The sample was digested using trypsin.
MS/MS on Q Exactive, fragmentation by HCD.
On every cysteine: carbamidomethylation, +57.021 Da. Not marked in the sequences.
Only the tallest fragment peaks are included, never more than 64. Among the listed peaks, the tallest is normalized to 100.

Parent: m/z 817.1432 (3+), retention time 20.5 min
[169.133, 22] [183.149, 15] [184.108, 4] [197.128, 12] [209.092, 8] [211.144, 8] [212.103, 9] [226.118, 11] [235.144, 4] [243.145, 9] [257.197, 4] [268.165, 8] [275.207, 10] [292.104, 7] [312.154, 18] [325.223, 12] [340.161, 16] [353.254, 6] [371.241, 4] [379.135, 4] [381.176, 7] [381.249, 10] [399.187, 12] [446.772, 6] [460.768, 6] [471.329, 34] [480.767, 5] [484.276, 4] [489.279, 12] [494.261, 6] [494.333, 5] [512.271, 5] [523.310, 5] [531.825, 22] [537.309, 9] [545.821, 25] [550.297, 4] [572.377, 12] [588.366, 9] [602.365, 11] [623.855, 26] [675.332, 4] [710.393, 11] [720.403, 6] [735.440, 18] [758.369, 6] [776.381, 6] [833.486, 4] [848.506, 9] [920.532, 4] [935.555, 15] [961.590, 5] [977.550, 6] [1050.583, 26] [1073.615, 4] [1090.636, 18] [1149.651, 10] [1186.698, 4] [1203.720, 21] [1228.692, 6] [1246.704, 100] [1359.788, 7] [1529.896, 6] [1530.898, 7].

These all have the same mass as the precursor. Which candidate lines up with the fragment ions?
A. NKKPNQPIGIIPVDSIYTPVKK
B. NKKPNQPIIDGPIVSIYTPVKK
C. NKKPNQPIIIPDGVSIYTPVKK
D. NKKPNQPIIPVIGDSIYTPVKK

NKKPNQPIGIIPVDSIYTPVKK, listed as A. Number of matched b and y ions: 22 for A, 11 for B, 11 for C and 12 for D.

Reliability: confident, 99%
Assignments:
- int PV-CO, 169.133
- int PI-CO, 183.149
- int PN-CO, 184.108
- int PV, 197.128
- int PI, 211.144
- int PN, 212.103
- b2-NH3, 226.118
- b2, 243.145
- y2-H2O, 257.197
- int PIG, 268.165
- y2, 275.207
- int PVD, 312.154
- int PVK, 325.223
- int PNQ, 340.161
- b3, 371.241
- int PIGI, 381.249
- int PVDS, 399.187
- b8 2+, 460.768
- y4, 471.329
- b9-NH3 2+, 480.767
- b9 2+, 489.279
- int PIGII, 494.333
- int PVDSI, 512.271
- b10-NH3 2+, 537.309
- b10 2+, 545.821
- int PNQPI, 550.297
- y5, 572.377
- b11 2+, 602.365
- y11 2+, 623.855
- int PVDSIY, 675.332
- b6, 710.393
- y6, 735.440
- b8, 920.532
- y8, 935.555
- b9, 977.550
- y9, 1050.583
- b10-NH3, 1073.615
- b10, 1090.636
- y10, 1149.651
- b11-NH3, 1186.698
- b11, 1203.720
- y11-H2O, 1228.692
- y11, 1246.704
- y12, 1359.788
- y14, 1529.896
- y14 13C, 1530.898